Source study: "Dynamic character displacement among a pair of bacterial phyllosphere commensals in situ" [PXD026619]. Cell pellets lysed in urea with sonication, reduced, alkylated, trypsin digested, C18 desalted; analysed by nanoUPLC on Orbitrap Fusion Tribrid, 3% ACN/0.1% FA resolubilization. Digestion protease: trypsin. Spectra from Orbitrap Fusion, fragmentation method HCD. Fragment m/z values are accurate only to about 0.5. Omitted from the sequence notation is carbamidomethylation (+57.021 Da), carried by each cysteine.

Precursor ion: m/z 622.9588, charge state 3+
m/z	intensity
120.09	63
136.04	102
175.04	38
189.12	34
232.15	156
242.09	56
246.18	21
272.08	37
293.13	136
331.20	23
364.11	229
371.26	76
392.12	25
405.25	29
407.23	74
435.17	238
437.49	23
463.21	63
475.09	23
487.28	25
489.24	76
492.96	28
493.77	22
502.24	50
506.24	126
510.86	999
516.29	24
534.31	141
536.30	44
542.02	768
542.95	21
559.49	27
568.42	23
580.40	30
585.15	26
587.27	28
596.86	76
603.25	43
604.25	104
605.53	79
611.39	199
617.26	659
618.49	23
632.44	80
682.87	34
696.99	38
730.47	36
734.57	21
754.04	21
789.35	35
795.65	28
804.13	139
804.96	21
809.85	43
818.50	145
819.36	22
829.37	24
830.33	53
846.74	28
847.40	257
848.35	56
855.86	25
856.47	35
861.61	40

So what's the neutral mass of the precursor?
1865.855 Da; that is (m/z − 1.00728) times 3.

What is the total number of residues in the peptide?
16 amino acid residues.

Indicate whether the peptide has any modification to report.
No, nothing to report.

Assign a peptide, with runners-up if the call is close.
QDFGRQDFGGRQNEGR (near certain, 99%)

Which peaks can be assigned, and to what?
ion	m/z
y1	175.04
y2	232.15
y4	475.09
y5	603.25
y9^2	510.86
y10^2	568.42
y11^2	632.44
y14^3	542.02
b5	604.25
b7	847.40
b14^2	818.50
b5-17	587.27
b7-18	829.37
precursor-18^3	617.26
F immonium	120.09
b7 13C	848.35

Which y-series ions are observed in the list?
y1, y2, y4, y5, y9, y10, y11 and y14.

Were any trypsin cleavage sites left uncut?
Cleavage did not occur after R5 and R11; the total is 2.